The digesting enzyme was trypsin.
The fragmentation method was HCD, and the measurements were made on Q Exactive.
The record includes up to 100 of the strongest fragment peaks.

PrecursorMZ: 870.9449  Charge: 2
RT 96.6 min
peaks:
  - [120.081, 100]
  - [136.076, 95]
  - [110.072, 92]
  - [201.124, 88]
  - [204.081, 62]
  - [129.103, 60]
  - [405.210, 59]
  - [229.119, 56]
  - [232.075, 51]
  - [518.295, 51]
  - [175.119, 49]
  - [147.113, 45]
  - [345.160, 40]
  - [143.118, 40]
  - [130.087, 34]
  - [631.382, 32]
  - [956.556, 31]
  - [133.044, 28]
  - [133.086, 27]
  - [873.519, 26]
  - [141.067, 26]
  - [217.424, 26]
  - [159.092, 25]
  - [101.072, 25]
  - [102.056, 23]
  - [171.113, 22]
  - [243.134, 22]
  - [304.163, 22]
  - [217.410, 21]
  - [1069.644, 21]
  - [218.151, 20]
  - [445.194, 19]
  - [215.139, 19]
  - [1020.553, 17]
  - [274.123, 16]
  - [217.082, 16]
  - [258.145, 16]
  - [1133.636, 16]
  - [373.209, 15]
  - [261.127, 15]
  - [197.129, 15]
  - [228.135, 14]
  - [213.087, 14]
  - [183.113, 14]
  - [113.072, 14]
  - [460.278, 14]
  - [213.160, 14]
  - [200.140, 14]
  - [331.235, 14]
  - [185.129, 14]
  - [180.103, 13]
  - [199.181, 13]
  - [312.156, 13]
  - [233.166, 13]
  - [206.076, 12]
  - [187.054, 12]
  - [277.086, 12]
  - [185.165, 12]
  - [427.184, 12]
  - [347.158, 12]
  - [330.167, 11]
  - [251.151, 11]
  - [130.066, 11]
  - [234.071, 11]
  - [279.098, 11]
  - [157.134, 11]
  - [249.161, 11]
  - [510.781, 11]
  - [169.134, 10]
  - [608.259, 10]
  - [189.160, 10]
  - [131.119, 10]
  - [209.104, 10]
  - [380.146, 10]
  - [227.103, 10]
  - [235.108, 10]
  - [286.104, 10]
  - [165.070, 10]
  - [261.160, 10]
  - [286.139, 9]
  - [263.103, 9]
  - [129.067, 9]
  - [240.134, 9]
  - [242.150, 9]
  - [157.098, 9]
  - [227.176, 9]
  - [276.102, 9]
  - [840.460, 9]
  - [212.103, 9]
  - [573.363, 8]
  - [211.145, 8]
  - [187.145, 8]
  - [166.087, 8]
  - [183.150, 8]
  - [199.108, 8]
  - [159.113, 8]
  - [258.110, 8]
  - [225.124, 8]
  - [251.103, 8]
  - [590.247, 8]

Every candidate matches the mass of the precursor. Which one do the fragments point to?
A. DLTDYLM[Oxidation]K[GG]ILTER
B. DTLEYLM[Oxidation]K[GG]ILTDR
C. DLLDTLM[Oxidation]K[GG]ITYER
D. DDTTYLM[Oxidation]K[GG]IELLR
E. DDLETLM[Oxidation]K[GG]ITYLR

Chosen: A (DLTDYLM[Oxidation]K[GG]ILTER). Matched b and y fragment ions: 13 for A, 3 for B, 3 for C, 1 for D and 1 for E.

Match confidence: secure
Assigned peaks: imm. E = 102.056, imm. Y = 136.076, y(1) = 175.119, a(2) = 201.124, b(2) = 229.119, y(2) = 304.163, b(3)-H2O = 312.156, b(3) = 330.167, internal TDY = 380.146, y(3) = 405.210, b(4)-H2O = 427.184, b(4) = 445.194, y(7) 2+ = 510.781, y(4) = 518.295, b(5)-H2O = 590.247, b(5) = 608.259, y(5) = 631.382, y(6) = 873.519, y(7)-CH4SO = 956.556, y(7) = 1020.553, y(8)-CH4SO = 1069.644, y(8) = 1133.636